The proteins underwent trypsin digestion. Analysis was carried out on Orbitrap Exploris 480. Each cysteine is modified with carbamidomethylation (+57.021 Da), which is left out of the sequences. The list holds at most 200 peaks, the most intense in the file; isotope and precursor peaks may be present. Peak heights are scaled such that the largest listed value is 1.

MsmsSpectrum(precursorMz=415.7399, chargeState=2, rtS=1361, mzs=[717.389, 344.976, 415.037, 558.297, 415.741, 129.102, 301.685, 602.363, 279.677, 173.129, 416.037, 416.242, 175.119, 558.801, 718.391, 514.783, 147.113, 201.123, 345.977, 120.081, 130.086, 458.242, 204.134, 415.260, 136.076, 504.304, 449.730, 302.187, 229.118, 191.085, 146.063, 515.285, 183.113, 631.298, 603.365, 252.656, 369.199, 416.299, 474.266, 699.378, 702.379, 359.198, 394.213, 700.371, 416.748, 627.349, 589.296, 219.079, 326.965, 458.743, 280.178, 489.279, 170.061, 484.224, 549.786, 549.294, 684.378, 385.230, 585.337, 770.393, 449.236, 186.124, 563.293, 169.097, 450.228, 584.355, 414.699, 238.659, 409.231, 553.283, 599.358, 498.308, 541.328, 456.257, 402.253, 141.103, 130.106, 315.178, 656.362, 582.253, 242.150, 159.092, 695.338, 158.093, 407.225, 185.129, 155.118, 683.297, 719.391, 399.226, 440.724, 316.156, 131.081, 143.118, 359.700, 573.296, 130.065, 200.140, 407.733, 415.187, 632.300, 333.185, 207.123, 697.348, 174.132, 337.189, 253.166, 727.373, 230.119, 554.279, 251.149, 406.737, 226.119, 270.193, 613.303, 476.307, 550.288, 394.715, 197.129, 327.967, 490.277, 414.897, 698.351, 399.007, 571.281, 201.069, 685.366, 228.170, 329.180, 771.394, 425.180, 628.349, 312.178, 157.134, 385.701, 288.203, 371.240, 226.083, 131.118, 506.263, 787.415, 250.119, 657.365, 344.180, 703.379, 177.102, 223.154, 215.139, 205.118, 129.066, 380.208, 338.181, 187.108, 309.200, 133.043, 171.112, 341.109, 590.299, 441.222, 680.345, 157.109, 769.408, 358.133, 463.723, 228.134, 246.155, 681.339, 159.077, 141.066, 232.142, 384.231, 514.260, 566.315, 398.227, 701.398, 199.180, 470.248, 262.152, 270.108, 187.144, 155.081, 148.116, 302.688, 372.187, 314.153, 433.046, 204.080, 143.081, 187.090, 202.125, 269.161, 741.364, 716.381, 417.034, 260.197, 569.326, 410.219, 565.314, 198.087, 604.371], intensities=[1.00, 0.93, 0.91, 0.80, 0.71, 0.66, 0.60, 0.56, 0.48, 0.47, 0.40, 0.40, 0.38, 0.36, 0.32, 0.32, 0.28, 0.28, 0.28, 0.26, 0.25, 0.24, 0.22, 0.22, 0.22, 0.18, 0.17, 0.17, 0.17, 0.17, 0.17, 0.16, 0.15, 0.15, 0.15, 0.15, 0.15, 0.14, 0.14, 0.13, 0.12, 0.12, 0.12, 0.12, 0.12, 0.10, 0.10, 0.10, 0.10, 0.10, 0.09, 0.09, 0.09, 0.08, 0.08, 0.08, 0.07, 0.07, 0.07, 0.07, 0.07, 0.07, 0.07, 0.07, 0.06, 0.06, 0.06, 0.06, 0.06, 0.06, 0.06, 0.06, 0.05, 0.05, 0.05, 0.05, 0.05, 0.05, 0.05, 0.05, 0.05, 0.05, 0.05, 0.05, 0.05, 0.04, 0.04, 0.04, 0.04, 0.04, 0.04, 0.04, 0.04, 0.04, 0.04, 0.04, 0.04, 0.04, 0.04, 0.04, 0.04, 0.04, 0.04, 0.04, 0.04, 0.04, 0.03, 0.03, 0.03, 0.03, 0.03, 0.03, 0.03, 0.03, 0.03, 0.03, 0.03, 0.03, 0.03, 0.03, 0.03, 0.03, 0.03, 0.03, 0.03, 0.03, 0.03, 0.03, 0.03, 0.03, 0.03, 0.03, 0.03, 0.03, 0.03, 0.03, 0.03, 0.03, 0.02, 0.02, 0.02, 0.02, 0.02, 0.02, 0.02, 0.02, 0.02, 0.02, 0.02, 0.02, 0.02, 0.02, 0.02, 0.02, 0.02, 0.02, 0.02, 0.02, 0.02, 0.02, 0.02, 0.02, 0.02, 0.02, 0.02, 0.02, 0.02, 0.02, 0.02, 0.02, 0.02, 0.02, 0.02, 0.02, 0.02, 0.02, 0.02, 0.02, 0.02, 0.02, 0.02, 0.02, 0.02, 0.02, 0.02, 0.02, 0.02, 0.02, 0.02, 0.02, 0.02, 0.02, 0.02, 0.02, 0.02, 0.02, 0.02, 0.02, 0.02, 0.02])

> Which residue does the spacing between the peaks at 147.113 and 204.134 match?
The difference is 57.021, which corresponds to glycine (G), residue mass 57.021.

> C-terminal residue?
Lysine [K].

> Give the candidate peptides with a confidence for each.
LDLREGK, 99%

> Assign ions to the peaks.
- y_6, 717.39
- precursor^2, 415.74
- y_1-H2O, 129.10
- y_5^2, 301.69
- y_5, 602.36
- precursor^2 isotope, 416.24
- y_6 isotope, 718.39
- y_1, 147.11
- a_2, 201.12
- y_1-NH3, 130.09
- y_2, 204.13
- y_5^2 isotope, 302.19
- b_2, 229.12
- y_5 isotope, 603.37
- y_6-H2O, 699.38
- y_6^2, 359.20
- precursor^2 2nd isotope, 416.75
- b_5, 627.35
- y_4, 489.28
- y_5-NH3, 585.34
- y_2-H2O, 186.12
- y_5-H2O, 584.36
- b_4, 498.31
- internal LREG, 456.26
- y_1-H2O isotope, 130.11
- precursor-NH3^2, 407.23
- y_6 2nd isotope, 719.39
- y_6^2 isotope, 359.70
- b_2 isotope, 230.12
- precursor-H2O^2, 406.74
- b_5 isotope, 628.35
- y_2-NH3, 187.11
- internal DLRE, 514.26
- y_1 isotope, 148.12
- y_5^2 2nd isotope, 302.69
- a_2 isotope, 202.13
- y_5 2nd isotope, 604.37

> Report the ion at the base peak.
m/z 717.389 is labelled y_6, which refers to the last 6 residues (DLREGK), charge 1+.